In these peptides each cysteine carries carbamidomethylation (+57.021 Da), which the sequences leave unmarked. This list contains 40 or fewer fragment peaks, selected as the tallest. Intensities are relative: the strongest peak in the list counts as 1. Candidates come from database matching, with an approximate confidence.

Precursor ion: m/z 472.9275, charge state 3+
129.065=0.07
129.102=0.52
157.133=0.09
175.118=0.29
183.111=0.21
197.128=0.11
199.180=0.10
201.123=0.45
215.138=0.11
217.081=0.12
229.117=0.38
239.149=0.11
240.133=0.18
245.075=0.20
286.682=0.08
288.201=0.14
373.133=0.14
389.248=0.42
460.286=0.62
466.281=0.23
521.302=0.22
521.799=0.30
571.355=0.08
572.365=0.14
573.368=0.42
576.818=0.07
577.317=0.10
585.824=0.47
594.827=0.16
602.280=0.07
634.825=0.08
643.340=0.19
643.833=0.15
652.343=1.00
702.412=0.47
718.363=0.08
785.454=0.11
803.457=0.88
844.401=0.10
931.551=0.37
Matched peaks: y1 175.118 | y2 288.201 | y3 389.248 | y4 460.286 | y5 573.368 | y6 702.412 | y7 803.457 | y8 931.551 | y8 2+ 466.281 | y10 2+ 594.827 | y11 2+ 652.343 | b2 229.117 | b7 844.401 | y7-H2O 785.454 | y9-H2O 2+ 521.302 | y9-NH3 2+ 521.799 | y10-H2O 2+ 585.824 | y11-H2O 2+ 643.340 | y11-NH3 2+ 643.833 | a2 201.123 | int. TL-H2O 197.128 | int. TL 215.138 | int. DE-CO 217.081 | int. DE 245.075 | int. DEQ 373.133
First choice: LDEQKTELATLR (99%)
PTMs: none | Mass error: -0.9 ppm | Bonds covered: 10 of 11

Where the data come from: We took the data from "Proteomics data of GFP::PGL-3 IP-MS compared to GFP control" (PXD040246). The sample under study is from Caenorhabditis elegans. Sample details: material: embryos; treatment: heat stress (26 °C); extract: GFP-Trap immunoprecipitation. The peptides result from digestion with trypsin. Which instrument and fragmentation? Orbitrap Exploris 480 and HCD.